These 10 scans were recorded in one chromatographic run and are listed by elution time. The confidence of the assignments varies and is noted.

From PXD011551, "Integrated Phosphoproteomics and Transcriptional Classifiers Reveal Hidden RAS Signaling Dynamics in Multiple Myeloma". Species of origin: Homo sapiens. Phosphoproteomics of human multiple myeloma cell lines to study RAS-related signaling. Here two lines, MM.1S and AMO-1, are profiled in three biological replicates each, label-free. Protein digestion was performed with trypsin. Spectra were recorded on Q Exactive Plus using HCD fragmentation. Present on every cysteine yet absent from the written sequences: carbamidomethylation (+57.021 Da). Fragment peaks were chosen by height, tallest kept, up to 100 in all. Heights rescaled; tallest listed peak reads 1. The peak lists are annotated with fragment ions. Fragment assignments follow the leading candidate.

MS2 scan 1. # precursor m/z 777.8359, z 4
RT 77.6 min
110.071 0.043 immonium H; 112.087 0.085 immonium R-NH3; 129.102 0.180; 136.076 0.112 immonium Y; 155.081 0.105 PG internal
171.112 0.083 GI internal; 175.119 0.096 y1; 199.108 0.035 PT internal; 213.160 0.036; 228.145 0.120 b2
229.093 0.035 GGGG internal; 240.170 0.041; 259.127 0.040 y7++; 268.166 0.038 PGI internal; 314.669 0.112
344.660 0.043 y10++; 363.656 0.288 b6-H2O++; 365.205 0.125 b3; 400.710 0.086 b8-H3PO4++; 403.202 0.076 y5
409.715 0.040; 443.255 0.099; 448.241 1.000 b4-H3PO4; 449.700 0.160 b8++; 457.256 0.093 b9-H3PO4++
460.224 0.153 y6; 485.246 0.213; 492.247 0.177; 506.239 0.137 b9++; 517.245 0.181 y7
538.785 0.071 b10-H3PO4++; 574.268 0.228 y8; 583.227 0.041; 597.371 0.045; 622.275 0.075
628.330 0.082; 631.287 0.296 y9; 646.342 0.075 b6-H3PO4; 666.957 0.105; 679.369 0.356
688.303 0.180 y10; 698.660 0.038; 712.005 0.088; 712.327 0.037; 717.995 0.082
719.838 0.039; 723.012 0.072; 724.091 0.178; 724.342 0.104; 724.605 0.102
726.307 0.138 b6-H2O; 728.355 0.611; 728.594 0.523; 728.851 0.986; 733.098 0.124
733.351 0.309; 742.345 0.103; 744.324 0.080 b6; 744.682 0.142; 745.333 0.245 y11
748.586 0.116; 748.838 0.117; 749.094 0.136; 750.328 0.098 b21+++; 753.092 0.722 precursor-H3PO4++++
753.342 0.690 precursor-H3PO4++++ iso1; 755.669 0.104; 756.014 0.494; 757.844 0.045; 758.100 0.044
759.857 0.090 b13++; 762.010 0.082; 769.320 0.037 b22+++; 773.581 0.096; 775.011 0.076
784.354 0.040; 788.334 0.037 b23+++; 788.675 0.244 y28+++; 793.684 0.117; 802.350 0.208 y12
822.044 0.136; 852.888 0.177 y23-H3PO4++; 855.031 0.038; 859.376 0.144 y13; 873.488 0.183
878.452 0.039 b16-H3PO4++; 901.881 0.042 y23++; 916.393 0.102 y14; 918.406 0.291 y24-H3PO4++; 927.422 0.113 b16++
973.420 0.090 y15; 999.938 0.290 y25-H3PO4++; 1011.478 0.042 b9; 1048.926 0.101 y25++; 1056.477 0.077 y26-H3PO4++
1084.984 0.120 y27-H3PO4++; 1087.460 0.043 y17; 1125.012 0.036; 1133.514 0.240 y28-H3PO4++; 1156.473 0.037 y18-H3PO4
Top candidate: RAHT(ph)PTPGIYMGRPTHS(ph)GGGGGGGGGGGGGGGGR via the M+1 peak 0.80; alternatively RAHT(ph)PTPGIYMGRPT(ph)HSGGGGGGGGGGGGGGGGR via the M+1 peak 0.15
The peaks do not settle the modification site.
Protein match: Transformer-2 protein homolog alpha (TRA2A, Q13595) | Taxon: Homo sapiens

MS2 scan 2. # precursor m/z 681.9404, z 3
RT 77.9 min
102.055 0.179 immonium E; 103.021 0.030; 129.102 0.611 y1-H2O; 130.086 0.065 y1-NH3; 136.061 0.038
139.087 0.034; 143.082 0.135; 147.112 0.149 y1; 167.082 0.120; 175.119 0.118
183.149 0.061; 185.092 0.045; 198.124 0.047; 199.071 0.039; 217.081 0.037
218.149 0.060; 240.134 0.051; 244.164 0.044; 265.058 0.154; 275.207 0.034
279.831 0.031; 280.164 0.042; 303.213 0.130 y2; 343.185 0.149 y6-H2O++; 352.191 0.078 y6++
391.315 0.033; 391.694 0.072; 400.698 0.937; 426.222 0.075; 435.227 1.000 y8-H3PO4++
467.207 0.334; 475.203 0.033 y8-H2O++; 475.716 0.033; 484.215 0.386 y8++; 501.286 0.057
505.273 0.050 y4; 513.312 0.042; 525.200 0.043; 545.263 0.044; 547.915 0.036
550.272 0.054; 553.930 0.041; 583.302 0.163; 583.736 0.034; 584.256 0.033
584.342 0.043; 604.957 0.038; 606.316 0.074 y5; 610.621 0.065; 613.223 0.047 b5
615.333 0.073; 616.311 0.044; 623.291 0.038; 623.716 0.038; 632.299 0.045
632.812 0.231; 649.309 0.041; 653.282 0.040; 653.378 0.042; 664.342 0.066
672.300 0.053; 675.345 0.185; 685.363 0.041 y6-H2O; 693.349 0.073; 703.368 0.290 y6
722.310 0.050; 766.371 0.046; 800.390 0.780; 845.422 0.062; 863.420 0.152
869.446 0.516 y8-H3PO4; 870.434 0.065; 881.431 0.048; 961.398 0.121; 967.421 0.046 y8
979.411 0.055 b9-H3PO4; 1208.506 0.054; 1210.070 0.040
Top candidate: TS(ph)SKESS(ph)PIPS(ph)PTSDRK 0.30; alternatively TSS(ph)KESS(ph)PIPS(ph)PTSDRK 0.20; alternatively T(ph)SSKESS(ph)PIPS(ph)PTSDRK 0.10; alternatively TS(ph)SKES(ph)SPIPS(ph)PTSDRK 0.05; alternatively none of these 0.35
The peaks do not settle the modification site.

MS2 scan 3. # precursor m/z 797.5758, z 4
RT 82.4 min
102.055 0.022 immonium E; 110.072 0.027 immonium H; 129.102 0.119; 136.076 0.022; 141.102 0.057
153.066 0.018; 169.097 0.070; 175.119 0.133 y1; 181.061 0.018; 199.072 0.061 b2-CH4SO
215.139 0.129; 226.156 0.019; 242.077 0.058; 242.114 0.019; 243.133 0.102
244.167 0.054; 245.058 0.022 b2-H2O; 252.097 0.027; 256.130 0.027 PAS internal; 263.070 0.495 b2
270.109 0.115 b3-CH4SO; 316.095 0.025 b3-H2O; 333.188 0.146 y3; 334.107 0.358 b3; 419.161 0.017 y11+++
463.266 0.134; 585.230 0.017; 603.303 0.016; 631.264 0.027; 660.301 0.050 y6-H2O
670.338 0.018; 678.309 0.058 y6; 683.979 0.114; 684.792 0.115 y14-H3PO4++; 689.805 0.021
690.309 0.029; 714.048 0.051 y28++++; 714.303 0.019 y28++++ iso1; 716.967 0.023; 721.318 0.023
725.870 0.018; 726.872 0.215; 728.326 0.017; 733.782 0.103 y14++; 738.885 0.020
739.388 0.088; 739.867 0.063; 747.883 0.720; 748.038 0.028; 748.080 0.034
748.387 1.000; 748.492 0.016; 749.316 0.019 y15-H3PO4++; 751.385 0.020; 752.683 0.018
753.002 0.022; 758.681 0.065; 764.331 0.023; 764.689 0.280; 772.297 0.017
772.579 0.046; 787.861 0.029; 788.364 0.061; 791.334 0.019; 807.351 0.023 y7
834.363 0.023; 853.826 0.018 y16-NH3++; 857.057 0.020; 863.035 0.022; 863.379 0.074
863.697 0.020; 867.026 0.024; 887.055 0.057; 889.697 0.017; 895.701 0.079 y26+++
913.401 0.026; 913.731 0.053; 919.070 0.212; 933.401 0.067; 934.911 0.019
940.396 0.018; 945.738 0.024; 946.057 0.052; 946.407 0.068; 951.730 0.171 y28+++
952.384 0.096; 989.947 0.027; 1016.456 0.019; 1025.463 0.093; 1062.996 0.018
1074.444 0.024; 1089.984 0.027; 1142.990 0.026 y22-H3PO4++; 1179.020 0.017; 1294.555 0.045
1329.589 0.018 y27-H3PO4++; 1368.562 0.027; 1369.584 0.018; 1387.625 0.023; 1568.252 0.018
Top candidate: M(ox)DAPASGSACSGLNKQEPGGSHGS(ph)ETEDTGR via the M+1 peak 0.70; alternatively M(ox)DAPASGSACSGLNKQEPGGS(ph)HGSETEDTGR via the M+1 peak 0.20; alternatively none of these 0.10
The peaks do not settle the modification site.
Protein match: G patch domain-containing protein 8 (GPATCH8, Q9UKJ3) | Taxon: Homo sapiens

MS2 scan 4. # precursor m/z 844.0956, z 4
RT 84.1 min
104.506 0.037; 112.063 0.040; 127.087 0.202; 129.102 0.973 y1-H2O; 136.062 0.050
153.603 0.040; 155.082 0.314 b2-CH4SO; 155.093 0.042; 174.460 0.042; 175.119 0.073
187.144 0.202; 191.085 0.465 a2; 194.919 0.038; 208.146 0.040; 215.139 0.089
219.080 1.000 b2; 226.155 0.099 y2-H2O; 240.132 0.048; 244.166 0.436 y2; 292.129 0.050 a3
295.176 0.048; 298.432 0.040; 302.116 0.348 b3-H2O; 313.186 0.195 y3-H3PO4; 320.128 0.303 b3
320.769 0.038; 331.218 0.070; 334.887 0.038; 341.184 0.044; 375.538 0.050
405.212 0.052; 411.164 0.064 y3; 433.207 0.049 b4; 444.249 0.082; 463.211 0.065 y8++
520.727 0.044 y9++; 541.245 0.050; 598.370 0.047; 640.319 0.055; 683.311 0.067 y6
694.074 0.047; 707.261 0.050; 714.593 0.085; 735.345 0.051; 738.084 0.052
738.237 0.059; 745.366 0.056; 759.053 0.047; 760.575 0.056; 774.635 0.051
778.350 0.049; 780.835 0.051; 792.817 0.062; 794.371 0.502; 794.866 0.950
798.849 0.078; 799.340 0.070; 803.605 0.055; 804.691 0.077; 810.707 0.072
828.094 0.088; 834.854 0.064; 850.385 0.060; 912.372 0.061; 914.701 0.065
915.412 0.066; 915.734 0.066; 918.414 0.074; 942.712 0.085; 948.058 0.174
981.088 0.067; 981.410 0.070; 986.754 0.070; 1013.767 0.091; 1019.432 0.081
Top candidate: M(ox)ATLTSGGEKPNKDLES(ph)CSDDDNQGSKS(ph)PK via the M+1 peak 0.25; alternatively M(ox)ATLTSGGEKPNKDLESCS(ph)DDDNQGSKS(ph)PK via the M+1 peak 0.25; alternatively M(ox)ATLTS(ph)GGEKPNKDLESCSDDDNQGSKS(ph)PK via the M+1 peak 0.15; alternatively M(ox)ATLTSGGEKPN(deam)KDLES(ph)CSDDDNQGSKS(ph)PK 0.10; alternatively none of these 0.25

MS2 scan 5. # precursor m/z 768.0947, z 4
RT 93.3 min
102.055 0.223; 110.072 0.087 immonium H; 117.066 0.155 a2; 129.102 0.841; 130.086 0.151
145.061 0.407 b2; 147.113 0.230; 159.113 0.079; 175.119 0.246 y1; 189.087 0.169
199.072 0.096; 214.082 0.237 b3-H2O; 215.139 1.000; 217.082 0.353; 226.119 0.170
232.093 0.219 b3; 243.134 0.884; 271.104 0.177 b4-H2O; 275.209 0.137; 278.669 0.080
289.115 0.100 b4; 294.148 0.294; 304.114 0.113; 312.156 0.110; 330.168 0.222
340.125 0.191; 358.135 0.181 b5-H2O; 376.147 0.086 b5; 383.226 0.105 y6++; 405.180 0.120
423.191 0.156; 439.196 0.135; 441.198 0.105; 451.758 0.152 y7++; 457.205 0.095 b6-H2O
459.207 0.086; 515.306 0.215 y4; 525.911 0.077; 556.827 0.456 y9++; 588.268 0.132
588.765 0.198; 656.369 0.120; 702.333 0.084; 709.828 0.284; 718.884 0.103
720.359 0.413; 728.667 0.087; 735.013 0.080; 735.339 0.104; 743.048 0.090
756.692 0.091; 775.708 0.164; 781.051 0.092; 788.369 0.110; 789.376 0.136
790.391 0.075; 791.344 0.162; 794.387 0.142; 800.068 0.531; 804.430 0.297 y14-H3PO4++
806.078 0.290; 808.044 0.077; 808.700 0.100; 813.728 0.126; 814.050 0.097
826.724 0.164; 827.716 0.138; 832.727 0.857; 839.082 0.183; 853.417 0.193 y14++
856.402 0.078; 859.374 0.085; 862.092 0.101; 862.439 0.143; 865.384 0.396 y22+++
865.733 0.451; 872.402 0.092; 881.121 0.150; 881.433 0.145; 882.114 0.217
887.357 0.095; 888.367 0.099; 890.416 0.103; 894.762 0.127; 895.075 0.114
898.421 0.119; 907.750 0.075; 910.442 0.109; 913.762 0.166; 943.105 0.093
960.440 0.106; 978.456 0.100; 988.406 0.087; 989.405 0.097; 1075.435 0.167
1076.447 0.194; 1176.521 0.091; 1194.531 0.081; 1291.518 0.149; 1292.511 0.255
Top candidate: SGSGSVGNGSSRYS(ph)PSQNS(ph)PIHHIPSRR via the M+1 peak 0.40; alternatively SGSGSVGNGS(ph)SRYSPSQNS(ph)PIHHIPSRR via the M+1 peak 0.15; alternatively SGSGSVGNGSS(ph)RYSPSQNS(ph)PIHHIPSRR via the M+1 peak 0.10; alternatively SGSGSVGNGSSRYS(ph)PS(ph)QNSPIHHIPSRR via the M+1 peak 0.10; alternatively none of these 0.25
The peaks do not settle the modification site.

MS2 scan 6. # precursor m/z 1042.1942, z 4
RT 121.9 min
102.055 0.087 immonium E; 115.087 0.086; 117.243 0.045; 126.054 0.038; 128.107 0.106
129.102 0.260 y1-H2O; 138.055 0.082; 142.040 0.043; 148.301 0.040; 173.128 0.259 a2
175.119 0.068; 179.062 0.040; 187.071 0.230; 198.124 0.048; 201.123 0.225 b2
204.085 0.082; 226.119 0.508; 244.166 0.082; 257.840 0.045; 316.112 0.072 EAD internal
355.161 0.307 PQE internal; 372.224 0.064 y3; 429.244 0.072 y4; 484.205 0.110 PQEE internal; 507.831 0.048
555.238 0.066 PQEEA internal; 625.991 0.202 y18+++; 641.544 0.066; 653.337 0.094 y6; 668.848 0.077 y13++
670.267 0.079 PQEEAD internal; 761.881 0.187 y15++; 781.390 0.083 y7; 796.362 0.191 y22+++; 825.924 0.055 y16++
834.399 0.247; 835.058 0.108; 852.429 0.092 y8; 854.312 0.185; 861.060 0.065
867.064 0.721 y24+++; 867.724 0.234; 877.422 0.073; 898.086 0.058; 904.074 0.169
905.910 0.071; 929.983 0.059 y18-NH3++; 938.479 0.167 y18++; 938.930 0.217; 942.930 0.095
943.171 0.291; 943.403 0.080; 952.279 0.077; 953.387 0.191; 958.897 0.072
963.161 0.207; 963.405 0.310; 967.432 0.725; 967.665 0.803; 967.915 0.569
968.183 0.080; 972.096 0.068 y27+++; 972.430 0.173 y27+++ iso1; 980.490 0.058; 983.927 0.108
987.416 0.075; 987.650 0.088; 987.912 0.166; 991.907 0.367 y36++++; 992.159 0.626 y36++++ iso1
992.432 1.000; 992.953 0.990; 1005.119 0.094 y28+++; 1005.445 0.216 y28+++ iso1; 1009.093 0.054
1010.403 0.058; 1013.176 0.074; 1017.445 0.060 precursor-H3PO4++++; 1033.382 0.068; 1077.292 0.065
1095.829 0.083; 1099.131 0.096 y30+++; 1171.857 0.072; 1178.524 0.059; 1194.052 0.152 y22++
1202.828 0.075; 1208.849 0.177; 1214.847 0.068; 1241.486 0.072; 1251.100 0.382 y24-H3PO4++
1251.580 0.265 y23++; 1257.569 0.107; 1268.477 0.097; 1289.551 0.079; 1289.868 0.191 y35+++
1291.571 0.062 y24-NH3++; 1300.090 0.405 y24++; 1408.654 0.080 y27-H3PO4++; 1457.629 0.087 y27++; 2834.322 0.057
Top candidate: VTPQEEADS(ph)DVGEEPDSENT(ph)PQKADKDAGLAQHSGPQK via the M+1 peak 0.60; alternatively VTPQEEADS(ph)DVGEEPDS(ph)ENTPQKADKDAGLAQHSGPQK via the M+1 peak 0.20; alternatively none of these 0.20
The peaks do not settle the modification site.
Protein match: FYVE, RhoGEF and PH domain-containing protein 3 (FGD3, Q5JSP0) | Taxon: Homo sapiens

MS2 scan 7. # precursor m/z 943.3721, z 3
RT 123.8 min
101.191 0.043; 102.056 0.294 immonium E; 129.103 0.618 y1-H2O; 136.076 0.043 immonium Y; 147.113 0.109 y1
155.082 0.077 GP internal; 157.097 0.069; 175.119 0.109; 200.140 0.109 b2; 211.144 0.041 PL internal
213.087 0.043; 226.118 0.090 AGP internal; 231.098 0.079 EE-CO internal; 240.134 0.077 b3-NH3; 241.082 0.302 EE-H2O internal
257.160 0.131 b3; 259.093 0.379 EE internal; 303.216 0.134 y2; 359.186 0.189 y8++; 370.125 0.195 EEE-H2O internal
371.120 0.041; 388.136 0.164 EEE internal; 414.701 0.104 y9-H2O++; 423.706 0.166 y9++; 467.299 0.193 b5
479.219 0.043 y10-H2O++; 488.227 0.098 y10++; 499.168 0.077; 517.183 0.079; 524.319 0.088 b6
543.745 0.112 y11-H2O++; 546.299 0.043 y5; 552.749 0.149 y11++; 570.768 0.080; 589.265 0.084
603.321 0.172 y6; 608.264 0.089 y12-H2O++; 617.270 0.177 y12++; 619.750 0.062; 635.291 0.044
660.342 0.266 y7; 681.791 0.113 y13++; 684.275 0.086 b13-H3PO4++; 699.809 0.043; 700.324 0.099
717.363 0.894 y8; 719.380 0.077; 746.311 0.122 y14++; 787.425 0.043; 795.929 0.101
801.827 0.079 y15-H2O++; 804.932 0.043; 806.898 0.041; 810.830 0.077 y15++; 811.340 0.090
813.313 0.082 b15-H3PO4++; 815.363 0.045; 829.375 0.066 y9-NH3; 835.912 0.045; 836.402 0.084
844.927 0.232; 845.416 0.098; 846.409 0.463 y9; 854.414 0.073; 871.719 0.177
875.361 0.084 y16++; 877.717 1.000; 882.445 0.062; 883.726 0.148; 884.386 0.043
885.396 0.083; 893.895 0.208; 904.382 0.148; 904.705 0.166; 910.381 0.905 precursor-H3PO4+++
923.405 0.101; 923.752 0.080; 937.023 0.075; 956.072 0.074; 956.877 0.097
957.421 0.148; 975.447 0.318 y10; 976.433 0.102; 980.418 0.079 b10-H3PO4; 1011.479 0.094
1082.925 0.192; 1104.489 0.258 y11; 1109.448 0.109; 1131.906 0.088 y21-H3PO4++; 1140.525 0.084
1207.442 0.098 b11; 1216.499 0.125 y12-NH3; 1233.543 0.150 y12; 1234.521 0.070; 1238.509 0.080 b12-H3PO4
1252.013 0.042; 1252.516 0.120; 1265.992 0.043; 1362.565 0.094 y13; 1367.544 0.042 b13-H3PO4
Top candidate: KAGPLGGS(ph)S(ph)YEEEEEEEEGGGGGERK via the M+1 peak 0.90
Explained intensity: 63% | Protein match: Nectin-1 (NECTIN1, Q15223) | Taxon: Homo sapiens

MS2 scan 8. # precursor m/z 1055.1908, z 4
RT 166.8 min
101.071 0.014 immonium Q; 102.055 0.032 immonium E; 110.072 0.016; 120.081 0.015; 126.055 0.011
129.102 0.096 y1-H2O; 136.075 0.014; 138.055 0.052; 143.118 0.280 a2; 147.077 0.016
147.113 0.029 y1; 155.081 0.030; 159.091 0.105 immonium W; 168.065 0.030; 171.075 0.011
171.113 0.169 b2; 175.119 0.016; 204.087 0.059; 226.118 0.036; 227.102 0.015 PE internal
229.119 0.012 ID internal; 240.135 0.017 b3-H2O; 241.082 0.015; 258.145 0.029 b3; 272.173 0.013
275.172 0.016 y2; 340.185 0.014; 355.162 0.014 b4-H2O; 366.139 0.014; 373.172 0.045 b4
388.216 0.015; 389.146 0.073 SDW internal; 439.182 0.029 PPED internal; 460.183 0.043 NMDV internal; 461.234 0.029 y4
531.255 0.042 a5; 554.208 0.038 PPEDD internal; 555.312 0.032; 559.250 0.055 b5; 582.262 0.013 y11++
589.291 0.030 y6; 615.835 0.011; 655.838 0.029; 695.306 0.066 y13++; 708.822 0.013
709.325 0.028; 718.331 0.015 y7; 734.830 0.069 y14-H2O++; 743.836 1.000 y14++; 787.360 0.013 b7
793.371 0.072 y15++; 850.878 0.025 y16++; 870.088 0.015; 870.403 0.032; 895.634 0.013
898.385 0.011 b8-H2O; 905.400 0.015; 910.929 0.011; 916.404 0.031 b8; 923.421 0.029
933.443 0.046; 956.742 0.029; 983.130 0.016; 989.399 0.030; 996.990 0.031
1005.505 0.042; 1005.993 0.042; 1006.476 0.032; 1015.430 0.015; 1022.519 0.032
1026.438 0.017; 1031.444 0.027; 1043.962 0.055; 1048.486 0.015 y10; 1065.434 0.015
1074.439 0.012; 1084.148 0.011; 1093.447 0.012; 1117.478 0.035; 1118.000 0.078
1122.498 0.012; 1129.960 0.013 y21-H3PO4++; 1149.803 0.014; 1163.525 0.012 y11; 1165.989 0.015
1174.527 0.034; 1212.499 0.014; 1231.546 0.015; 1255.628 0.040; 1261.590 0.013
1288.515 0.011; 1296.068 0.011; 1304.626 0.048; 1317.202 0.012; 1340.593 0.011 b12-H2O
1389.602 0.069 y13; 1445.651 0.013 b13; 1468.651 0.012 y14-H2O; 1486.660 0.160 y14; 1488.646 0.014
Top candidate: AVSDWIDEQEKGSSEQAES(ph)DNMDVPPEDDSKEGAGEQK via the M+1 peak 0.65; alternatively AVSDWIDEQEKGSS(ph)EQAESDNMDVPPEDDSKEGAGEQK via the M+1 peak 0.25; alternatively AVSDWIDEQEKGS(ph)SEQAESDNMDVPPEDDSKEGAGEQK via the M+1 peak 0.05
The peaks do not settle the modification site.
Protein match: Interleukin enhancer-binding factor 3 (ILF3, Q12906) | Taxon: Homo sapiens

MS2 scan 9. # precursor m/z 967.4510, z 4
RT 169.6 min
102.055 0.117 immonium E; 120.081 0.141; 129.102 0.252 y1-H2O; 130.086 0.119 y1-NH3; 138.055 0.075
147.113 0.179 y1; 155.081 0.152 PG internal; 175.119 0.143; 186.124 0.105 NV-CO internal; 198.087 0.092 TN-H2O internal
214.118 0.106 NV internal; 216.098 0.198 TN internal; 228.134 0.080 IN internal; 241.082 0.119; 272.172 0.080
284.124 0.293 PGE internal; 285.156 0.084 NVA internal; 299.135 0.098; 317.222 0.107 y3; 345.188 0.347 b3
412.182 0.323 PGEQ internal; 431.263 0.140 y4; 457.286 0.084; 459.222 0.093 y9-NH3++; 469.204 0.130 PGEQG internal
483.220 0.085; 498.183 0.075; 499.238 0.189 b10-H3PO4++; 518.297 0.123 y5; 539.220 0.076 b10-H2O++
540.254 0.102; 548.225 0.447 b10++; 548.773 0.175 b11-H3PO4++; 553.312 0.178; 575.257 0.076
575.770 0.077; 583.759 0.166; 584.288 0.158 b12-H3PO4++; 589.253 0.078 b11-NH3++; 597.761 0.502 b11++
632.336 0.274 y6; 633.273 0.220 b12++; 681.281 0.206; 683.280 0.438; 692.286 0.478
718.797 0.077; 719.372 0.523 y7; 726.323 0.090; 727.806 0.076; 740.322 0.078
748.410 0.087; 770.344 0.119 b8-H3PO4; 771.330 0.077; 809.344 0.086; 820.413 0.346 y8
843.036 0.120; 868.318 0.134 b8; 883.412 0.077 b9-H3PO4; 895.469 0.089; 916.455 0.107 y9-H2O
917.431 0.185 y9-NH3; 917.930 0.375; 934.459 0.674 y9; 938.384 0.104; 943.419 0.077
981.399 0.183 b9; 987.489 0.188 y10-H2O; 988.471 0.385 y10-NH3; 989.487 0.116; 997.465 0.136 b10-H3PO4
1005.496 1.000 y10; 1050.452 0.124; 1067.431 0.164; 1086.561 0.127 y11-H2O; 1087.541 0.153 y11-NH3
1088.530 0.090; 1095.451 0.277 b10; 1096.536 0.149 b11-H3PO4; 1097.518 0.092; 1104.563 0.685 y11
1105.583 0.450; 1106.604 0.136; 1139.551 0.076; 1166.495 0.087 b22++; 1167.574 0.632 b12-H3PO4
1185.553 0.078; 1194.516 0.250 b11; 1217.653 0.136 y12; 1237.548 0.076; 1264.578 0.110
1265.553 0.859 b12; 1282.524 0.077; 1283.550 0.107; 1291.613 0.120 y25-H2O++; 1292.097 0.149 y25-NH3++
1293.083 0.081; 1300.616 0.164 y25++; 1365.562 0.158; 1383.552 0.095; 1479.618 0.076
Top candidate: STRPGS(ph)SDINVAPGEQGPDQEETNTLVANTSNSNGLK via the M+2 peak 0.55; alternatively STRPGSS(ph)DINVAPGEQGPDQEETNTLVANTSNSNGLK via the M+2 peak 0.35
The peaks do not settle the modification site.
Protein match: Proton-coupled zinc antiporter SLC30A1 (SLC30A1, Q9Y6M5) | Taxon: Homo sapiens

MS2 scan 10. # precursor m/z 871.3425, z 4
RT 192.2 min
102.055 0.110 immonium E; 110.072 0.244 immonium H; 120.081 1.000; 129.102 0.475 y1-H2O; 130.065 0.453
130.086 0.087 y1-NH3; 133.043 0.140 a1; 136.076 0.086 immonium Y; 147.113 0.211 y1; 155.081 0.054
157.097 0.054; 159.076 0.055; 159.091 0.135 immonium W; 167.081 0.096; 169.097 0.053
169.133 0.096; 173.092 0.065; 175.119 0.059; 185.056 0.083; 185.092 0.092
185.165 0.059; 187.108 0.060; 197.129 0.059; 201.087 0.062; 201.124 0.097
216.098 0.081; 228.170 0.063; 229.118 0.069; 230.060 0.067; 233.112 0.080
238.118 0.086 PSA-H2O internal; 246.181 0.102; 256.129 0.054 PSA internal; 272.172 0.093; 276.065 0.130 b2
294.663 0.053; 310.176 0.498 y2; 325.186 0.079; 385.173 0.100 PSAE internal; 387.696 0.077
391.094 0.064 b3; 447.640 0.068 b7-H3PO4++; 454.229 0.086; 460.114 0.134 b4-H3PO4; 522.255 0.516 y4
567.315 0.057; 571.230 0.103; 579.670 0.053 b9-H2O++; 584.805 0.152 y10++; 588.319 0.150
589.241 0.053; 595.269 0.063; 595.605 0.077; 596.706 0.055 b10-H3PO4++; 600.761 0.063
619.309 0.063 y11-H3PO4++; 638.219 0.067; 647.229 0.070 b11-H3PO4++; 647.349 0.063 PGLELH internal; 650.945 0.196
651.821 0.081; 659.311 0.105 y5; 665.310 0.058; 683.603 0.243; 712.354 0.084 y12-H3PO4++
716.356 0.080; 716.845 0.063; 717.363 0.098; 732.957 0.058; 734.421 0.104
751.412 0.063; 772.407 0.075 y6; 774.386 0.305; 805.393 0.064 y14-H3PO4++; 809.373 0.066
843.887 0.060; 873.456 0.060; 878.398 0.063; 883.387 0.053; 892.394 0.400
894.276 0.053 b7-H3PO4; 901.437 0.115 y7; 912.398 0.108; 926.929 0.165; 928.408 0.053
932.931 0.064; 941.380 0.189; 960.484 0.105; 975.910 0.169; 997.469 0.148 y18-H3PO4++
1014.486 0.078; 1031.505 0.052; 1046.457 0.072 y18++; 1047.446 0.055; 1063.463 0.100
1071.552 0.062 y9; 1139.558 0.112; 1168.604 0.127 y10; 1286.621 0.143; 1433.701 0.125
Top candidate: CDDS(ph)PRT(ph)PSNTPSAEADWS(ph)PGLELHPDYK 0.80; alternatively CDDS(ph)PRTPS(ph)NTPSAEADWS(ph)PGLELHPDYK 0.10; alternatively CDDS(ph)PRTPSNT(ph)PSAEADWS(ph)PGLELHPDYK 0.05
The peaks do not settle the modification site.
Protein match: Deoxynucleoside triphosphate triphosphohydrolase SAMHD1 (SAMHD1, Q9Y3Z3) | Taxon: Homo sapiens